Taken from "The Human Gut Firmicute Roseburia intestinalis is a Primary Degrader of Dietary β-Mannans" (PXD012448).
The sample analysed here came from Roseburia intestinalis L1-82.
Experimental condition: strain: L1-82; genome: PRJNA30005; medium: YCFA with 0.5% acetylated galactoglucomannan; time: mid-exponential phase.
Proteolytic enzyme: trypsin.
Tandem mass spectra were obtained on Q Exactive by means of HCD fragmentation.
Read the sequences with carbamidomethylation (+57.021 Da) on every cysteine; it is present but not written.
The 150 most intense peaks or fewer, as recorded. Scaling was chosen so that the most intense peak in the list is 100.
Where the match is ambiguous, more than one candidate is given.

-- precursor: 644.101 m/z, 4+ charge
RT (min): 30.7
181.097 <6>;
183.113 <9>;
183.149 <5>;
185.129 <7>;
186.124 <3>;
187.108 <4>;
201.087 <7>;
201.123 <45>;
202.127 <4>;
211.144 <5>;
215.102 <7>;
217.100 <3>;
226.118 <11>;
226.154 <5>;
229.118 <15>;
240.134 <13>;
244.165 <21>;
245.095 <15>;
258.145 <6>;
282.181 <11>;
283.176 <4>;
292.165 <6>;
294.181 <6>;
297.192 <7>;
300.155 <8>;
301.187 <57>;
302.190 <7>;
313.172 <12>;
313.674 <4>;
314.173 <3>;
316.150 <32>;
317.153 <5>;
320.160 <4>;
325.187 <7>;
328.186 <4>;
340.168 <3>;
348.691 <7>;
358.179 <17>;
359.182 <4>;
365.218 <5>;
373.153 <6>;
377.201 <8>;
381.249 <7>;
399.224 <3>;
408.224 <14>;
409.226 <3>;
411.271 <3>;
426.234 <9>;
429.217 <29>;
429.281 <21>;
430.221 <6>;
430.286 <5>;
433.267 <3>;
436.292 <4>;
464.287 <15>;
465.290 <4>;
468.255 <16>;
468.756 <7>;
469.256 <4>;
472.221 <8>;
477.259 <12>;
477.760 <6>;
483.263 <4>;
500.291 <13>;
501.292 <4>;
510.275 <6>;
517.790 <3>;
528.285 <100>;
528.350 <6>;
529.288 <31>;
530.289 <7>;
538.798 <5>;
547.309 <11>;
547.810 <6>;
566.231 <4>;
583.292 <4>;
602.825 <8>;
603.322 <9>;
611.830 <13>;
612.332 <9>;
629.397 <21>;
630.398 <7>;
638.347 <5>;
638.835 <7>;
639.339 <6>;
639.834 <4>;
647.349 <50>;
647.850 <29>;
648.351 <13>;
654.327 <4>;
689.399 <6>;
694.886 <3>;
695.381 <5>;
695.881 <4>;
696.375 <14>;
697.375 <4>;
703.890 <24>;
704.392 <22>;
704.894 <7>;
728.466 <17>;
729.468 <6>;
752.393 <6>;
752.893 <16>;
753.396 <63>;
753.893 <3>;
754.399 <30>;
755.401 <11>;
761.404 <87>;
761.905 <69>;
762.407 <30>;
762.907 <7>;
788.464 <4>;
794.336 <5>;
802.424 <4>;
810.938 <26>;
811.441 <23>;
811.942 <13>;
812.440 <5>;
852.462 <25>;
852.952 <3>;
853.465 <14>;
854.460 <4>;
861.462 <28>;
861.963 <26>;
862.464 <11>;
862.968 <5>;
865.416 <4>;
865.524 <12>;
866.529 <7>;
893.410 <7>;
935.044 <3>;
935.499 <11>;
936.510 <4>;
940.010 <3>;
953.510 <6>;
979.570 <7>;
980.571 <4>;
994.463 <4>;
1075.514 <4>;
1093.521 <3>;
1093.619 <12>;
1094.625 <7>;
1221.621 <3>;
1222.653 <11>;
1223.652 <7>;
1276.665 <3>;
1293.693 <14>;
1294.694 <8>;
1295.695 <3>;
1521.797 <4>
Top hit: M[Oxidation]PIAVPAGVTVDIAENNHVTVKGPK - 99%
Calculated monoisotopic mass: 2572.3683 Da
Bonds covered: 21 of 24
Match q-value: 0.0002
Protein match: Large ribosomal subunit protein uL6 (rplF, A0AAQ2UDQ9)
Location: 7-31
Protein's organism: Roseburia intestinalis
Fragment matches: 528.29: b5; 761.40: y14 2+; 761.91: y14 2+ isotope; 753.40: b8; 301.19: y3; 647.35: y12 2+; 201.12: int(VT); 316.15: int(TVD); 529.29: b5 isotope; 754.40: b8 isotope; 762.41: y14 2+ 2nd isotope; 429.22: b4; 647.85: y12 2+ isotope; 861.46: y16 2+; 861.96: y16 2+ isotope; 810.94: y15 2+; 852.46: b9; 703.89: y13 2+; 811.44: y15 2+ isotope; 704.39: y13 2+ isotope; 244.17: y2; 429.28: y4; 629.40: y6; 358.18: b3; 728.47: y7; 752.89: y14-NH3 2+; 245.10: b2; 464.29: b5-CH4SO; 229.12: int(DI); 1293.69: y12; 408.22: y11 3+; 853.47: b9 isotope; 696.38: b7; 240.13: int(GVT-H2O); 611.83: y11 2+; 811.94: y15 2+ 2nd isotope; 648.35: y12 2+ 2nd isotope; 500.29: a5; 1093.62: y10; 865.52: y8; 547.31: y10 2+; 935.50: b10-H2O; 1222.65: y11; 226.12: int(PAG); 862.46: y16 2+ 2nd isotope; 755.40: b8 2nd isotope; 282.18: int(PIA); 612.33: y11 2+ isotope; 603.32: y11-NH3 2+; 183.11: int(VT-H2O); 426.23: int(PAGVT); 1294.69: y12 isotope; 602.83: y11-H2O 2+; 300.16: int(DIA); 630.40: y6 isotope; 530.29: b5 2nd isotope; 762.91: y14 2+ 3rd isotope; 979.57: y9; 1223.65: y11 isotope; 185.13: int(IA); 381.25: int(PIAV); 638.84: y12-NH3 2+; 866.53: y8 isotope; 201.09: int(AE); 1094.63: y10 isotope; 215.10: int(VD); 302.19: y3 isotope; 325.19: int(VPAG); 704.89: y13 2+ 2nd isotope; 430.22: b4 isotope; 258.15: int(GVT); 689.40: b8-CH4SO; 547.81: y10 2+ isotope; 953.51: b10; 639.34: y12-NH3 2+ isotope; 510.28: b5-H2O; 528.35: y5; 729.47: y7 isotope; 181.10: b2-CH4SO; 752.39: y14-H2O 2+; 294.18: b3-CH4SO; 226.15: y2-H2O; 183.15: int(PI-CO); 365.22: b4-CH4SO; 695.38: y13-NH3 2+; 812.44: y15 2+ 3rd isotope; 638.35: y12-H2O 2+; 211.14: int(PI); 862.97: y16 2+ 3rd isotope; 317.15: int(TVD) isotope; 538.80: y10-NH3 2+; 430.29: y4 isotope; 187.11: int(VD-CO); 802.42: y15-NH3 2+; 501.29: a5 isotope; 359.18: b3 isotope; 936.51: b10-H2O isotope; 283.18: y3-H2O; 788.46: b9-CH4SO; 697.38: b7 isotope; 1521.80: y14; 465.29: b5-CH4SO isotope; 695.88: y13-NH3 2+ isotope; 328.19: int(VDI); 980.57: y9 isotope; 202.13: int(VT) isotope; 1276.67: y12-NH3; 314.17: int(IAE); 852.95: y16-NH3 2+; 694.89: y13-H2O 2+; 399.22: int(VDIA); 1295.70: y12 2nd isotope; 433.27: y8 2+; 217.10: a2; 340.17: b3-H2O; 186.12: int(KG); 411.27: y4-H2O